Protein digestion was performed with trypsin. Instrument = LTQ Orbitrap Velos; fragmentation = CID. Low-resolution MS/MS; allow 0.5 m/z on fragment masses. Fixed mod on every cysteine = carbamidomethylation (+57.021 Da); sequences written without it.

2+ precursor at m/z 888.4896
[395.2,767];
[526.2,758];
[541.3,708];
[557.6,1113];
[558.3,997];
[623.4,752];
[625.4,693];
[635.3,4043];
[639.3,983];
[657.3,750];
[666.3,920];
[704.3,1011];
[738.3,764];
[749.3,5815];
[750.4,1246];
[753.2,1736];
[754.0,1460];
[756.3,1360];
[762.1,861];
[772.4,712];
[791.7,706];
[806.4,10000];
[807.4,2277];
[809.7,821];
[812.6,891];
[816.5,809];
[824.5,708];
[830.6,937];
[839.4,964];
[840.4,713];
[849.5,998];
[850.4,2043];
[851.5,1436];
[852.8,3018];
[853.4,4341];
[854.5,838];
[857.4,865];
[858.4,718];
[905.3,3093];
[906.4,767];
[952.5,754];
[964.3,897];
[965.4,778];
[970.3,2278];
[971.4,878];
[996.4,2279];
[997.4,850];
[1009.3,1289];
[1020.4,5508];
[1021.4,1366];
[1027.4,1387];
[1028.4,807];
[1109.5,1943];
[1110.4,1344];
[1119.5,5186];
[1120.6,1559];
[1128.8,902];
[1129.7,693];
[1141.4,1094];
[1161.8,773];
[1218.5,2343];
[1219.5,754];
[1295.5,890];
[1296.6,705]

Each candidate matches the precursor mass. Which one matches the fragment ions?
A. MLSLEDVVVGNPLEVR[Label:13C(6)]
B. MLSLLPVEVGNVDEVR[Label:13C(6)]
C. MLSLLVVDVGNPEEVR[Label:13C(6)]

MLSLLVVDVGNPEEVR[Label:13C(6)], listed as C.

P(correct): 99%
Fragment assignments:
  541.3 b5-NH3
  558.3 b5
  635.3 y5
  639.3 b6-H2O
  657.3 b6
  666.3 y12++
  738.3 b7-H2O
  749.3 y6
  750.4 y6 M+1
  756.3 b7
  806.4 y7
  807.4 y7 M+1
  853.4 b8-H2O
  854.5 b8-H2O M+1
  905.3 y8
  906.4 y8 M+1
  952.5 b9-H2O
  970.3 b9
  971.4 b9 M+1
  1020.4 y9
  1021.4 y9 M+1
  1027.4 b10
  1028.4 b10 M+1
  1119.5 y10
  1120.6 y10 M+1
  1141.4 b11
  1218.5 y11
  1219.5 y11 M+1